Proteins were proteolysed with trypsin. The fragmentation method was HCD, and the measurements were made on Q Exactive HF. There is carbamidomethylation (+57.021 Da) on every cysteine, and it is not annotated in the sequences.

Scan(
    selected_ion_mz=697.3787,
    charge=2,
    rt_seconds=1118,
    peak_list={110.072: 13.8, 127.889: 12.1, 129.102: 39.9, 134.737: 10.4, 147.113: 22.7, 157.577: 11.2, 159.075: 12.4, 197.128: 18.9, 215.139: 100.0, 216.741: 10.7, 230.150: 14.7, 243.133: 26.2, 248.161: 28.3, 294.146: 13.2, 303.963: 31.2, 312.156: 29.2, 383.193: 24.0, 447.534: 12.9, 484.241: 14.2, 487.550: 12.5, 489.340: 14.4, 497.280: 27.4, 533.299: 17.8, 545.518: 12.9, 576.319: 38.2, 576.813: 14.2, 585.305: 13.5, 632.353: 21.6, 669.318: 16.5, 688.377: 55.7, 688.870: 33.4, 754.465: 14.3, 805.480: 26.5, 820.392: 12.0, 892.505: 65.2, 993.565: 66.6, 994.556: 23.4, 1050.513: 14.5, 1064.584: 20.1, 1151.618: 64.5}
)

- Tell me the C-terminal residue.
  K, that is, lysine.

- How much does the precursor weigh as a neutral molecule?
  The expression (m/z − 1.00728) × 2 evaluates to 1392.743 Da.

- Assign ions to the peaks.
  215.139: a2, 993.565: y9, 892.505: y8, 1151.618: y11, 688.377: precursor-H2O++, 129.102: y1-H2O, 576.319: y11++, 688.870: precursor-NH3++, 312.156: b3-H2O, 248.161: y2, 497.280: y9++, 805.480: y7, 243.133: b2, 383.193: b4-H2O, 147.113: y1, 1064.584: y10, 230.150: y2-H2O, 489.340: y4, 484.241: b5-H2O, 159.075: int SA

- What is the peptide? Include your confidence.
  ELSATSSTQKITK
Posterior probability: 0.99

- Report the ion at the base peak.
  The m/z 215.139 peak is a2, meaning the first 2 residues (EL), charge 1+, minus CO.

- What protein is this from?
  Titin (Ttn, A2ASS6), residues 846 to 858.

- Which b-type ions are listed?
  b2.

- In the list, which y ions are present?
  y1, y2, y4, y7, y8, y9, y10 and y11.